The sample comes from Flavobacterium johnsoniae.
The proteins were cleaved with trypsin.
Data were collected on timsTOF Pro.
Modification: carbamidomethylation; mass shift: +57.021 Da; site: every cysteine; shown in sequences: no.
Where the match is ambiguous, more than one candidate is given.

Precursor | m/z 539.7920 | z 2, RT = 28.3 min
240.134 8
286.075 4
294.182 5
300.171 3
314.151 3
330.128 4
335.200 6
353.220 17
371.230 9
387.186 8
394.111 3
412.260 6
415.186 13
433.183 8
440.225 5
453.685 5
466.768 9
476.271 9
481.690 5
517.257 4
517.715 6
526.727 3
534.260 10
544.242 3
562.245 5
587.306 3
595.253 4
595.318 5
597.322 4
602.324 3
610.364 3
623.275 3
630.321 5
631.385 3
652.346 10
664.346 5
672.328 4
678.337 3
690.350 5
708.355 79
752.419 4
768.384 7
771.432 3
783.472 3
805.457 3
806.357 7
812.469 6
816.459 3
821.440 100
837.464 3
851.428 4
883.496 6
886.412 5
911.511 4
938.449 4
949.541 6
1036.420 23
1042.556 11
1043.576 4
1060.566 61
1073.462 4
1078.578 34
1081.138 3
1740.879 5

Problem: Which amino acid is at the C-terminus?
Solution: Residue: lysine (K).

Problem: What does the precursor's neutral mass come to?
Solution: Taking the proton mass 1.00728 off the m/z and then multiplying by 2 gives 1077.569 Da.

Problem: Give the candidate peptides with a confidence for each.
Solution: EKIGEDLFK
ID confidence: very strong, 99%
Next best: -

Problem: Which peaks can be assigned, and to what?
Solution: 294.182 y(2), 708.355 y(6), 821.440 y(7), 949.541 y(8), 371.230 b(3), 672.328 b(6), 690.350 y(6)-H2O, 240.134 b(2)-H2O, 353.220 b(3)-H2O, 768.384 b(7)-NH3, 1078.578 precursor, 415.186 internal IGED

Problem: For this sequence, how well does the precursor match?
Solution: Compared with the calculated m/z (539.7926), the error amounts to -1.1 ppm.